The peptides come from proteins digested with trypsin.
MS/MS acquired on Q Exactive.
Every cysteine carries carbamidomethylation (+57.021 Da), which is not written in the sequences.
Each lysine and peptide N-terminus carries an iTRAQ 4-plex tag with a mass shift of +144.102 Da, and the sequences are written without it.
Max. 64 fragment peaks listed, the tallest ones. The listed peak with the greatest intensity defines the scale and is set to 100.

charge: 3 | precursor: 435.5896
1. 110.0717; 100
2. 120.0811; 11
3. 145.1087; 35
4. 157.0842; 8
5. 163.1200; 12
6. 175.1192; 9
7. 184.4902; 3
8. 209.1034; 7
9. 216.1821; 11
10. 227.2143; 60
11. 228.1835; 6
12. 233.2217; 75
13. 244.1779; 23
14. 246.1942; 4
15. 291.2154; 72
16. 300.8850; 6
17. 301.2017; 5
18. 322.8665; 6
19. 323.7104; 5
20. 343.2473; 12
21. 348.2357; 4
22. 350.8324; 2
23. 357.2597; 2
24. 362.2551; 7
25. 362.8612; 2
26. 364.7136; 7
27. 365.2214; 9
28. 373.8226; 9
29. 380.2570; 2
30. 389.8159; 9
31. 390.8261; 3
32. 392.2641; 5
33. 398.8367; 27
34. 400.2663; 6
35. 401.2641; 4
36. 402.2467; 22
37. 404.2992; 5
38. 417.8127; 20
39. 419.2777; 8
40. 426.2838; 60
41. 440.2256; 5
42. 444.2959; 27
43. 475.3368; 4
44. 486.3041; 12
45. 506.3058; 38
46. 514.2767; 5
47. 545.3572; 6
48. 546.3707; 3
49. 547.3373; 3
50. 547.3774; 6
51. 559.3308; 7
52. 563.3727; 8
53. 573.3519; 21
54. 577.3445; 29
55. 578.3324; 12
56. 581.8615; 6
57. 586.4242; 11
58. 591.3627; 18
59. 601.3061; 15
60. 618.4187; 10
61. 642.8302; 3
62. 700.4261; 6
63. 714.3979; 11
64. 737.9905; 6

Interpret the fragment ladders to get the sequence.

The precursor sits at m/z 435.5896 with charge 3+, so the neutral mass is 1303.747 Da.

The y ions, taken from the C-terminus, build up from water plus a proton (19.018):
y1 291.2154: +272.1976 = K(+144.10)
y2 419.2777: +128.0623 = Q
y3 506.3058: +87.0281 = S
y4 577.3445: +71.0387 = A
y5 714.3979: +137.0534 = H
Taking the last y ion from MH+ leaves 590.36 = an unresolved gap

Here is the b series, read from the N-terminus and starting from a proton (1.007):
b1 244.1779: +243.1706 = V with the terminal +144.10
b2 343.2473: +99.0694 = V
b3 444.2959: +101.0486 = T
b4 591.3627: +147.0668 = F

With a calculated mass of 1303.749 Da, VVTFHASQK is the matched peptide.

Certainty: 0.99
Annotation: 291.22 y1 | 419.28 y2 | 506.31 y3 | 577.34 y4 | 714.40 y5 | 244.18 b1 | 343.25 b2 | 444.30 b3 | 591.36 b4 | 364.71 b5++ | 401.26 y2-H2O | 402.25 y2-NH3 | 559.33 y4-H2O | 426.28 b3-H2O | 573.35 b4-H2O | 216.18 a1 | 209.10 int. HA | 110.07 Imm-H | 120.08 Imm-F | 145.11 whole tag